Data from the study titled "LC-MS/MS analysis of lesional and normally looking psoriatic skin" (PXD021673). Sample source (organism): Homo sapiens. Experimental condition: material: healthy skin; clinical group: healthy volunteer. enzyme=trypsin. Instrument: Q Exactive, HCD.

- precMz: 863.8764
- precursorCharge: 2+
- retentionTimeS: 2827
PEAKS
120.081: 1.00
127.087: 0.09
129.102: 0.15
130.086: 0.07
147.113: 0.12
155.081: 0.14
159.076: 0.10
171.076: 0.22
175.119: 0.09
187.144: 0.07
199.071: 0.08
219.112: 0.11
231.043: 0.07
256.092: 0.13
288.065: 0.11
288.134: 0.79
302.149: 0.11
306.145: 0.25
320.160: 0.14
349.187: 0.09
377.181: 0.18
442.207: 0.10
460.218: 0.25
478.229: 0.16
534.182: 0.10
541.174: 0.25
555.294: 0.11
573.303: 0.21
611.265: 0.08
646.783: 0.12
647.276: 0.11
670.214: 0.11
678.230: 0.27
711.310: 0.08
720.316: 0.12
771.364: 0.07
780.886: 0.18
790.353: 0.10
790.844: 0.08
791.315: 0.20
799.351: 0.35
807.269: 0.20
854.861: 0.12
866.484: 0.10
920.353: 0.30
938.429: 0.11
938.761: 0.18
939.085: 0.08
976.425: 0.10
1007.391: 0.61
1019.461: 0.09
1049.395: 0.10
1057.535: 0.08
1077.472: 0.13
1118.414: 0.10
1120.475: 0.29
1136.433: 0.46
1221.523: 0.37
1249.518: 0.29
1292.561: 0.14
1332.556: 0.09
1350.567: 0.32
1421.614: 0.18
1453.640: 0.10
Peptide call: GTFATLSELHC[Glutathione]DK
Certainty: 85%
Runners-up: -
Chemical formula: C71H111N19O27S2 | Mass error: +2.6 ppm | Protein: Hemoglobin subunit beta (HBB, P68871) | Location: 84-96
Fragment annotation: 120.081: imm F | 129.102: y1-H2O | 130.086: y1-NH3 | 147.113: y1 | 159.076: b2 | 219.112: int(FA) | 288.134: b3-H2O | 302.149: int(TFA-H2O) | 306.145: b3 | 320.160: int(TFA) | 349.187: a4 | 377.181: b4 | 460.218: b5-H2O | 478.229: b5 | 573.303: b6-H2O | 670.214: y3 | 711.310: y10 2+ | 807.269: y4 | 854.861: precursor-H2O 2+ | 920.353: y5 | 1049.395: y6 | 1057.535: b10 | 1118.414: y7-H2O | 1136.433: y7 | 1249.518: y8 | 1332.556: y9-H2O | 1350.567: y9 | 1421.614: y10